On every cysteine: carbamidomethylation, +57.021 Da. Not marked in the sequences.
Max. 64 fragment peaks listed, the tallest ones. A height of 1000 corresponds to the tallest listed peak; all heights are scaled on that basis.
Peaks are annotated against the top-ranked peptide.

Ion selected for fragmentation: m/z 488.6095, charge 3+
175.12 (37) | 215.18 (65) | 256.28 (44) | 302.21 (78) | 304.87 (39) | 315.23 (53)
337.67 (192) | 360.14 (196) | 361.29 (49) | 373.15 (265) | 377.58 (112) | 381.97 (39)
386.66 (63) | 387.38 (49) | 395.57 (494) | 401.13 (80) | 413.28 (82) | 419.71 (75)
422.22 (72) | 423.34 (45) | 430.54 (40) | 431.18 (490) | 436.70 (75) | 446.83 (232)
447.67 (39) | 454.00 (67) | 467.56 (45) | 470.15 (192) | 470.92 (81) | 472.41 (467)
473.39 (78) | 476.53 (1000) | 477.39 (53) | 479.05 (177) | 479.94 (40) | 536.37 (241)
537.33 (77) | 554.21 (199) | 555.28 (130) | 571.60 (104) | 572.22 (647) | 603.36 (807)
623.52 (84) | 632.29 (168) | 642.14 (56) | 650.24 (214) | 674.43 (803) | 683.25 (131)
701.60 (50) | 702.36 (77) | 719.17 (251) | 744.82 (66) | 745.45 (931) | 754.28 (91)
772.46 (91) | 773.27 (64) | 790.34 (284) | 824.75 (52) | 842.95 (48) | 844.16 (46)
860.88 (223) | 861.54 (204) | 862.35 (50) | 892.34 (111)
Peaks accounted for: 603.36 [y5]; 674.43 [y6]; 337.67 [y6²⁺]; 745.45 [y7]; 373.15 [y7²⁺]; 892.34 [y8]; 446.83 [y8²⁺]; 632.29 [y12²⁺]; 572.22 [b6]; 719.17 [b7]; 360.14 [b7²⁺]; 790.34 [b8]; 395.57 [b8²⁺]; 861.54 [b9]; 431.18 [b9²⁺]; 623.52 [y12-H2O²⁺]; 554.21 [b6-H2O]; 772.46 [b8-H2O]; 479.05 [b10-H2O²⁺]; 862.35 [b9 iso1]
ID: LSTGNVFAALETLK
Certainty: 99%
Elemental formula: C66H110N16O21
Theoretical neutral mass: 1462.8031 Da
Error: +2.4 ppm
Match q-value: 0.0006
Species: Oryza sativa
Measured neutral mass: 1462.807 Da
Residues whose order the peaks leave open: L1-S2, T3-V6, L10-K14

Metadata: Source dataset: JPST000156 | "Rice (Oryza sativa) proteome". Taxonomy: Oryza sativa. Sample conditions: material: undifferentiated cultured cells; extract: tryptic digest; fraction: IEF fraction 4. Proteins were cut into peptides with trypsin. Analysis was carried out on LTQ Orbitrap. Fragment m/z values are accurate only to about 0.5.